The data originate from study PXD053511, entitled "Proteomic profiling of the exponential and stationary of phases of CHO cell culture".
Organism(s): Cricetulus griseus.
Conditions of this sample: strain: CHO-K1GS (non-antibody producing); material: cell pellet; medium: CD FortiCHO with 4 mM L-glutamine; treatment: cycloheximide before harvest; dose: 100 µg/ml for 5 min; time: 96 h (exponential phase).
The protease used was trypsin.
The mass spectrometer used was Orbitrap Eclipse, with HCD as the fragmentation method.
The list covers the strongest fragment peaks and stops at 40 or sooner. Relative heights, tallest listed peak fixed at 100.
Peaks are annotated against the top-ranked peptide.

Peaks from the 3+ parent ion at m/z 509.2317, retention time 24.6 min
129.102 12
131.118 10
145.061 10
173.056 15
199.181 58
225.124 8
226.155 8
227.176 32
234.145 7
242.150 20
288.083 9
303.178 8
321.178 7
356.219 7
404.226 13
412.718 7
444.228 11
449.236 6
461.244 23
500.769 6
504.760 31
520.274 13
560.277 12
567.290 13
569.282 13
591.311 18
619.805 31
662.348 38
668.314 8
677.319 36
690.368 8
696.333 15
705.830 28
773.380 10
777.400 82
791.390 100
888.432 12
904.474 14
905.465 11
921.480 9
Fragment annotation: 303.178 = y3 +AGR, 404.226 = y4 +T, 567.290 = y5 +Y, 696.333 = y6 +E, 412.718 = y7^2+ +K, 921.480 = y8 +P, 461.244 = y8^2+, 504.760 = y9^2+ +S, 569.282 = y10^2+ +E, 619.805 = y11^2+ +T, 677.319 = y12^2+ +D, 705.830 = y13^2+ +G, 173.056 = b2 +N(deam)G, 288.083 = b3 +D, 560.277 = y10-18^2+, 668.314 = y12-18^2+, 145.061 = a2
Best hit: N(deam)GDTESPKEYTAGR, almost certain
Chemical formula: C62H96N18O27
Monoisotopic mass: 1524.6692 Da
Share of listed intensity explained: 36%
Bonds covered: 11 of 13
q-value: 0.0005
Order not shown by the fragments: A12-R14